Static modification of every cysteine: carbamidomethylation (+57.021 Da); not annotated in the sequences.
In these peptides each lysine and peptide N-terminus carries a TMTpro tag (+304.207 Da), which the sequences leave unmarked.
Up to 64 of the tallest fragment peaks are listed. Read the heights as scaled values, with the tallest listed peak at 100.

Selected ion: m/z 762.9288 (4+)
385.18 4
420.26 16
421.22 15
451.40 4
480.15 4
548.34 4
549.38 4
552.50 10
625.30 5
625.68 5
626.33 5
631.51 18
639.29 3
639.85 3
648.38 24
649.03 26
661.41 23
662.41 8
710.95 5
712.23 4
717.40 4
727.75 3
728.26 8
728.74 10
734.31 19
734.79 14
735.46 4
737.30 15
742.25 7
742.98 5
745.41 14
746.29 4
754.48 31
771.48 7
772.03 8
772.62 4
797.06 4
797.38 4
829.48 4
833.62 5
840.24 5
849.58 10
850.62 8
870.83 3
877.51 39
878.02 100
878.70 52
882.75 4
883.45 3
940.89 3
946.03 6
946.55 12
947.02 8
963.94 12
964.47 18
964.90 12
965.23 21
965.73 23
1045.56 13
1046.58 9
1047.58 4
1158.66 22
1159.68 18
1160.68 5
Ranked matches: {"VEGAPGTEIHPDVAPRPGDVVVTK": 0.99}
Formula: C123[13C]14H224N32[15N]4O41
Calculated monoisotopic mass: 3047.6901 Da
Matched intensity: 36%
Protein match: Isochorismatase (KY5_6444c, A0A291QIP8)
Protein positions: 66-89
Precursor neutral mass: 3047.686 Da
Order not fixed by the main ion series: V1-A4, P5-E8, P11-D12, V13-G18
Peaks accounted for: y1 = 451.40; y2 = 552.50; b10^2 = 648.38; b4 = 661.41; b4 iso1 = 662.41; b19^3 = 734.31; b12-H2O^2 or y18^3 = 745.41; b12^2 = 754.48; y12^2 = 771.48; y5 = 849.58; y14^2 = 877.51; y15^2 = 946.03; y6 = 964.47; b8 = 1045.56; b8 iso1 = 1046.58; b9 = 1158.66; b9 iso1 = 1159.68

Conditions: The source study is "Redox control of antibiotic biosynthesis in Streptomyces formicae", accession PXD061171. The material is from Streptomyces formicae. The sample: material: whole-cell biomass; medium: SFM agar; time: 5 days growth. Proteolysis: trypsin. Acquisition details: instrument Orbitrap Eclipse, fragmentation CID. Fragment m/z values are accurate only to about 0.5.